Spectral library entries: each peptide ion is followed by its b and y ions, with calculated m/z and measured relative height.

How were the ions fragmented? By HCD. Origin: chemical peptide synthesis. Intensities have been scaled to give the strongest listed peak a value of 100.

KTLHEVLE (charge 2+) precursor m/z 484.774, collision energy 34
148.060	100	y1+
230.150	2	b2+
240.650	4	b4++
261.145	75	y2+
305.171	55	b5++
343.234	2	b3+
354.706	63	b6++
360.213	1	y3+
411.248	21	b7++
480.293	16	b4+
489.255	1	y4+
609.336	30	b5+
626.314	5	y5+
708.404	44	b6+
739.398	1	y6+
821.488	9	b7+
840.446	2	y7+

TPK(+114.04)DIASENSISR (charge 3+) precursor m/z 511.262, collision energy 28
175.119	13	y1+
199.108	5	b2+
262.151	28	y2+
278.640	4	b4++
288.659	7	y5++
370.701	6	b6++
375.235	31	y3+
396.696	7	y7++
414.217	6	b7++
441.246	4	b3+
462.267	61	y4+
478.738	7	b8++
535.759	6	b9++
556.273	12	b4+
576.310	100	y5+
667.339	3	y11++
669.357	21	b5+
705.353	26	y6+
715.865	8	y12++
740.394	39	b6+
792.385	44	y7+
827.426	17	b7+
863.422	7	y8+
956.468	12	b8+

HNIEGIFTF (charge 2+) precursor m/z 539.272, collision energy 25
166.086	56	y1+
252.109	8	b2+
267.134	72	y2+
332.674	4	b6++
365.193	5	b3+
406.208	10	b7++
414.202	14	y3+
456.732	29	b8++
494.236	8	b4+
527.286	1	y4+
551.257	13	b5+
664.341	100	b6+
811.410	95	b7+
912.457	33	b8+